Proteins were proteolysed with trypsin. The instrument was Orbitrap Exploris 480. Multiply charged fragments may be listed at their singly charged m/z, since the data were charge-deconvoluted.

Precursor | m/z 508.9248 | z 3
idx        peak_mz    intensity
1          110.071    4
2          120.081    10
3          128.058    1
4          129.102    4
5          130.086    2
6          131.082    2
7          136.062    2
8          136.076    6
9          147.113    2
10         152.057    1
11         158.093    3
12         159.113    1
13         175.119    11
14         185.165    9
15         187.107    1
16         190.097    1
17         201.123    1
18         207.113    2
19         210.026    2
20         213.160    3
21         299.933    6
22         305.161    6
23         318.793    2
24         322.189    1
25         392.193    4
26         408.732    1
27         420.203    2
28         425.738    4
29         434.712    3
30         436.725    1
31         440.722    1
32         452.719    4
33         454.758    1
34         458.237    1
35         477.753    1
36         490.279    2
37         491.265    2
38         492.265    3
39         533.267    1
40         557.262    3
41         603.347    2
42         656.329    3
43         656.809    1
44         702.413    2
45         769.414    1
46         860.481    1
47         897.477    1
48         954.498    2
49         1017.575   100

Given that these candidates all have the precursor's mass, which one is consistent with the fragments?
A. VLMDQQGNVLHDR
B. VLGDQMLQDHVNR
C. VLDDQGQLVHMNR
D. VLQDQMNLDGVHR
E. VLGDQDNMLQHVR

Best fit: C
Count the b and y ions that match: 3 for A, 3 for B, 10 for C, 3 for D and 4 for E.

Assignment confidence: 0.99
Assignments:
175.12	y_1
420.20	y_3
557.26	y_4
656.33	y_5
769.41	y_6
897.48	y_7
954.50	y_8
477.75	y_8(2+)
656.81	y_11(2+)
213.16	b_2
158.09	y_1-NH3
440.72	y_7-NH3(2+)
533.27	y_9-NH3(2+)
185.17	a_2
110.07	immonium H